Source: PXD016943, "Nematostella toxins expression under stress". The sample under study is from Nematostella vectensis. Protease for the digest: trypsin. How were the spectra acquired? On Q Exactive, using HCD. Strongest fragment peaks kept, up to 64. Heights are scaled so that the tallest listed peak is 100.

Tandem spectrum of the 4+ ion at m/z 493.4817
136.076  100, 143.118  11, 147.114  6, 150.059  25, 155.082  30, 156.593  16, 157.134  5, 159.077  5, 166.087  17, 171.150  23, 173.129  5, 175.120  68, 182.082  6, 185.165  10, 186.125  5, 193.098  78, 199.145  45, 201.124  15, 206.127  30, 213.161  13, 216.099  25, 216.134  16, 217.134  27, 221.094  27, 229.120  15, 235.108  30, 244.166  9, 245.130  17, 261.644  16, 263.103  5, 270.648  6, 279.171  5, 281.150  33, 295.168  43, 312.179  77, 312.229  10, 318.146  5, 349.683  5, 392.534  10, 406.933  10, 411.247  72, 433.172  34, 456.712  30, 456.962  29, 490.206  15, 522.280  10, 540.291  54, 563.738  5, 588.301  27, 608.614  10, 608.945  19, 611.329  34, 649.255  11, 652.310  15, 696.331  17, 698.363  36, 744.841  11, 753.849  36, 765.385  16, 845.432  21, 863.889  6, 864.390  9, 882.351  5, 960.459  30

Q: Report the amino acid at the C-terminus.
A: Arginine (R).

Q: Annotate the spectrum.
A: y1 +R = 175.120 | y2 +H = 312.179 | y2^2+ = 156.593 | y3 +V = 411.247 | y3^2+ = 206.127 | y4 +E = 540.291 | y4^2+ = 270.648 | y5 +A = 611.329 | y6 +S = 698.363 | y6^2+ = 349.683 | y7 +F = 845.432 | y8 +D = 960.459 | y10^2+ +SK = 588.301 | y10^3+ = 392.534 | y12^2+ +SE = 696.331 | y13^2+ +D = 753.849 | y15^2+ +GY = 863.889 | y16^3+ +P = 608.614 | y16^4+ = 456.712 | b2 +FP = 245.130 | b10^2+ = 563.738 | y4-18 = 522.280 | y4-18^2+ = 261.644 | y13-18^2+ = 744.841 | a2 = 217.134 | internal PG = 155.082 | internal SA = 159.077 | internal GY-28 = 193.098 | internal EV-28 = 201.124 | internal SK = 216.134 | internal GY = 221.094 | internal EV = 229.120 | internal FS = 235.108 | internal DF = 263.103 | internal PGY = 318.146 | internal PGYD = 433.172 | Imm-Y = 136.076 | y16^4+ isotope = 456.962 | y16^3+ isotope = 608.945 | y15^2+ isotope = 864.390

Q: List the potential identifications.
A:
1) FPGYDSESKDFSAEVHR | 0.99